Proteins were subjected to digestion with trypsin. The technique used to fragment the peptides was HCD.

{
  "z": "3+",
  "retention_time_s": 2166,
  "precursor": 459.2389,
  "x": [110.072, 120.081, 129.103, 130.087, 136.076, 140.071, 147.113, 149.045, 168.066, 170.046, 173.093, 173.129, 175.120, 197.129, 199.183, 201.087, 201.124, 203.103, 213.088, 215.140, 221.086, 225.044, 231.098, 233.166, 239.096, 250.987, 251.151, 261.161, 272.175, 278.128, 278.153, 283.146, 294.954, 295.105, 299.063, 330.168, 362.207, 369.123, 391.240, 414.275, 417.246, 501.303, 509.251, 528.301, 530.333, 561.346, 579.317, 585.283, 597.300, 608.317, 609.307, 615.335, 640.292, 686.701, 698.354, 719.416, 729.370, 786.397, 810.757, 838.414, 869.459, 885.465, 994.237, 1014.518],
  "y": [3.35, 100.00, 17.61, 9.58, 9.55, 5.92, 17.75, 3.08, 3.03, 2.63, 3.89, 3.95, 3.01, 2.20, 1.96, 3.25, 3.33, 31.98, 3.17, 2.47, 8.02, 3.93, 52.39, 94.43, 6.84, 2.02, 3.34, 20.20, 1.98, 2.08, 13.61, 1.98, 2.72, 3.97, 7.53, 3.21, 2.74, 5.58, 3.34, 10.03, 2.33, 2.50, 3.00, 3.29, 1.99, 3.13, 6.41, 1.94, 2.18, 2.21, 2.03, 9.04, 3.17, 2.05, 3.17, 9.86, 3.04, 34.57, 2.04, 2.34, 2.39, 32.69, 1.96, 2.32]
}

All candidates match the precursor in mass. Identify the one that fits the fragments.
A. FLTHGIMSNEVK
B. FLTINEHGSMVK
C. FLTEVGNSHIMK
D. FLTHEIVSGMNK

C
The counts of b and y ions that match are 4 for A, 4 for B, 11 for C and 4 for D.

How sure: 99%
Fragment matches: Imm-H at 110.07 | Imm-F at 120.08 | y1-H2O at 129.10 | y1-NH3 at 130.09 | y1 at 147.11 | internal LT-H2O at 197.13 | internal TE-CO at 203.10 | internal TE-H2O at 213.09 | internal LT at 215.14 | internal TE at 231.10 | a2 at 233.17 | internal HI at 251.15 | b2 at 261.16 | y2 at 278.15 | internal TEV at 330.17 | b3 at 362.21 | y3 at 391.24 | y4 at 528.30 | y5 at 615.34 | y6 at 729.37 | y7 at 786.40 | y8 at 885.47 | y9 at 1014.52